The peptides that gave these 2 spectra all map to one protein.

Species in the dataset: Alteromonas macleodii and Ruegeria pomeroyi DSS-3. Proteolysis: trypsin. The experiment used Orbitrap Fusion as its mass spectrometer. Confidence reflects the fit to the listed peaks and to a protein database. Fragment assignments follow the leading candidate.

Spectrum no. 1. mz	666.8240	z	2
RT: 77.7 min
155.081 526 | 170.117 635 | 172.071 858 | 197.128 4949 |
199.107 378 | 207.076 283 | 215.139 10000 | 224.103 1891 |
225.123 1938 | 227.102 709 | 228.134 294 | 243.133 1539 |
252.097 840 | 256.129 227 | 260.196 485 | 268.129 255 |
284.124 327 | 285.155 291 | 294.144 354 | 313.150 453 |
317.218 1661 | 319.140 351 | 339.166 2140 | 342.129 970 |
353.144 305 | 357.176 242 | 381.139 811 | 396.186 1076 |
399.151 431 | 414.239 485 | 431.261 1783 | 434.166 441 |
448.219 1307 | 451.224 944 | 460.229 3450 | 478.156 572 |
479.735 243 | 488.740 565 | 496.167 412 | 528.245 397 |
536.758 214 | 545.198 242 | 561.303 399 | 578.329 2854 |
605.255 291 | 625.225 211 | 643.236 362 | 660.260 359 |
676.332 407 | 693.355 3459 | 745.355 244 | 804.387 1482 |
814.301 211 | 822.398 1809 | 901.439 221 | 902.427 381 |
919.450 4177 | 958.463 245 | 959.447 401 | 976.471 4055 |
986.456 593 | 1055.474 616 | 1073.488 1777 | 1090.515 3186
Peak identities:
260.196  y2
317.218  y3
431.261  y4
578.329  y5
693.355  y6
822.398  y7
919.450  y8
460.229  y8^2
976.471  y9
488.740  y9^2
1090.515  y10
243.133  b2
357.176  b3
414.239  y4-17
561.303  y5-17
676.332  y6-17
804.387  y7-18
901.439  y8-18
902.427  y8-17
451.224  y8-18^2
958.463  y9-18
959.447  y9-17
479.735  y9-18^2
1073.488  y10-17
536.758  y10-18^2
225.123  b2-18
339.166  b3-18
396.186  b4-18
215.139  a2
155.081  int GP
172.071  int NG
199.107  int PE-28
227.102  int PE
228.134  int IN
284.124  int GPE
285.155  int ING
319.140  int FNG
342.129  int PED
399.151  int GPED
434.166  int DFNG
660.260  int PEDFNG
Possible identities:
1. EINGPEDFNGLK - 99%

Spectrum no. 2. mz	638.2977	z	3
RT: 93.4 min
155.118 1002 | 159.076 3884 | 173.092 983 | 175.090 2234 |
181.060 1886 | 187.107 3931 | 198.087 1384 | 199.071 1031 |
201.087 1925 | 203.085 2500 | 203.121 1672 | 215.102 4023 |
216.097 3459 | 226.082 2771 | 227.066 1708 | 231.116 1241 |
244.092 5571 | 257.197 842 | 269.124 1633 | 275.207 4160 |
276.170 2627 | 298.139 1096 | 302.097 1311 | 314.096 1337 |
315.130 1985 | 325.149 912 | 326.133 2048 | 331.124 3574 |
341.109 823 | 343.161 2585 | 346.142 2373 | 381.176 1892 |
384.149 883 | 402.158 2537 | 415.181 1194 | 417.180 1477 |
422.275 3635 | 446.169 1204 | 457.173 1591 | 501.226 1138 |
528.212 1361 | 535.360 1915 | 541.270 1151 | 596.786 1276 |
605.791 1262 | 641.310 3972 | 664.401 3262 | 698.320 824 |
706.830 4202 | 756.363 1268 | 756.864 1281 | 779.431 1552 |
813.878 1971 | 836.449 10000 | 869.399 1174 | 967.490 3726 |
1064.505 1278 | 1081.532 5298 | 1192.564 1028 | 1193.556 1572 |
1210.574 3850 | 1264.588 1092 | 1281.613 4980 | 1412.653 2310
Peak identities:
275.207  y2
422.275  y3
535.360  y4
664.401  y5
779.431  y6
836.449  y7
967.490  y8
1081.532  y9
541.270  y9^2
1210.574  y10
605.791  y10^2
1281.613  y11
641.310  y11^2
1412.653  y12
706.830  y12^2
756.363  y13^2
813.878  y14^2
159.076  b2
402.158  b4
501.226  b5
257.197  y2-18
1064.505  y9-17
1192.564  y10-18
1193.556  y10-17
596.786  y10-18^2
1264.588  y11-17
698.320  y12-17^2
869.399  y15-17^2
269.124  b3-18
384.149  b4-18
173.092  int AE-28
175.090  int MA-28
187.107  int DV-28
198.087  int SQ-18
201.087  int AE
203.085  int MA
203.121  int VM-28
215.102  int DV
216.097  int SQ
231.116  int VM
244.092  int QD
276.170  int FK
302.097  int GDE
315.130  int AEN
331.124  int SQD
343.161  int QDV
346.142  int DVM
415.181  int GDEL
417.180  int DVMA
446.169  int MAEN
756.864  y13^2 iso1
Possible identities:
1. ASQDVMAENMGDELFKK - 99%

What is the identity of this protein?
Bacterial extracellular solute-binding protein, family 7 (SPO2573, Q5LQB9, Ruegeria pomeroyi).

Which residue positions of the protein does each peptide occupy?
EINGPEDFNGLK (165-176), ASQDVMAENMGDELFKK (313-329).

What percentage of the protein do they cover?
Coverage: 29 of 361 residues, 8%.